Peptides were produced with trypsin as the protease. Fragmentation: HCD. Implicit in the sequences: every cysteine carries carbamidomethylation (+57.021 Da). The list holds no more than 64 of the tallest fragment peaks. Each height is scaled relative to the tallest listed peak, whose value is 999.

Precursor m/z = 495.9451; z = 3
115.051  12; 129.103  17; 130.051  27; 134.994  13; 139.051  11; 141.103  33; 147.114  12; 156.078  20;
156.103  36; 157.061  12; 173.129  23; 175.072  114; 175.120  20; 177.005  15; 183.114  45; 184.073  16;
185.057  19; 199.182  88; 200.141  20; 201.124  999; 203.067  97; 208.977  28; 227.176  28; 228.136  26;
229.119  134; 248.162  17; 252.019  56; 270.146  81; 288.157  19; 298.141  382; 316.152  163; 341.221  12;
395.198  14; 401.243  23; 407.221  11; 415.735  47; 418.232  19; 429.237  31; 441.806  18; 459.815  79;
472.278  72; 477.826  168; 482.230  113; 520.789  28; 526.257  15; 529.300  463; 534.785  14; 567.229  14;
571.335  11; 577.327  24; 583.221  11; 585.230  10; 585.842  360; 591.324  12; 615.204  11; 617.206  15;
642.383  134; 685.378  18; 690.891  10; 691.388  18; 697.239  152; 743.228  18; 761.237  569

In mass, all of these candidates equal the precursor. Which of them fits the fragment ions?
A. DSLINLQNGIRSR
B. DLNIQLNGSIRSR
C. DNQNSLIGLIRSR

A (DSLINLQNGIRSR).

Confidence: 99%
Peak assignments:
ion	m/z
a2	175.072
y1	175.120
b2-H2O	185.057
b2	203.067
a3	288.157
b3-H2O	298.141
b3	316.152
internal LIN	341.221
a4	401.243
y7-NH3++	407.221
y7++	415.735
b4	429.237
y8++	472.278
y9-NH3++	520.789
b5-NH3	526.257
y9++	529.300
y5-NH3	571.335
y10-NH3++	577.327
y10++	585.842
y11++	642.383
y6-NH3	685.378